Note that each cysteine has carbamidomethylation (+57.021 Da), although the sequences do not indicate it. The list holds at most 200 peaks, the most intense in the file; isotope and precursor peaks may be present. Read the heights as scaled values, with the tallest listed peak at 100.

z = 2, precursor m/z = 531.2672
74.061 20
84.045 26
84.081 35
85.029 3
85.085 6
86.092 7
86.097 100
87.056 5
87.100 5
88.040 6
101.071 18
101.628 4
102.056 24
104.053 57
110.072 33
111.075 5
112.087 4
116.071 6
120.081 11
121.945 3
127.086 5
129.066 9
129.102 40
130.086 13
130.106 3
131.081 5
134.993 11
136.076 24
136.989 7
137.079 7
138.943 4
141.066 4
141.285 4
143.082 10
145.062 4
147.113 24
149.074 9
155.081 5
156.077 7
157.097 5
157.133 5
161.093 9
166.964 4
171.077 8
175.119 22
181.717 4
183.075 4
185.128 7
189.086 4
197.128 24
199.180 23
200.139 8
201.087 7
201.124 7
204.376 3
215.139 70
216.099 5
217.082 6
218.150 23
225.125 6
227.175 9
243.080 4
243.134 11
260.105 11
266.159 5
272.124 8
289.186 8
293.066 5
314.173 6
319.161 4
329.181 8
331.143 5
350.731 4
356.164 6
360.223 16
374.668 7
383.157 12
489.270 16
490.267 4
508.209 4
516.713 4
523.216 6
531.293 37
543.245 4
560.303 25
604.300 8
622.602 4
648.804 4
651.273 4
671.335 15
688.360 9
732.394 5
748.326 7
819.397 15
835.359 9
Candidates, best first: {"EIMQAEAAAK": "very high"}
PTMs: none
Chemical formula: C44H76N12O16S
Precursor error: -2.3 ppm
Cleavages seen: 8 of 9
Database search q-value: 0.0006
Measured neutral mass: 1060.520 Da
Stretches of unproven order: E1-I2
Explained peaks: Imm-L/I 86.097, a2 215.139, Imm-M 104.053, y1-H2O 129.102, Imm-K-NH3 84.081, Imm-E-H2O 84.045, y6 560.303, a1 102.056, y1 147.113, y2 218.150, Imm-Q 101.071, y4 360.223, y5 489.270, y7-NH3 671.335, y8 819.397, y1-NH3 130.086, int. MQ 260.105, b2 243.134, int. AA 143.082, y7 688.360, y3 289.186, int. AEA 272.124, y2-H2O 200.139, int. AE 201.087, y2-NH3 201.124, b2-H2O 225.125, Imm-K-NH3 iso1 85.085, b3-H2O 356.164, int. MQA 331.143, Imm-L/I iso1 87.100, int. AE-H2O 183.075, y1-H2O iso1 130.106

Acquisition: Digestion protease: trypsin. Measured on Q Exactive (HCD).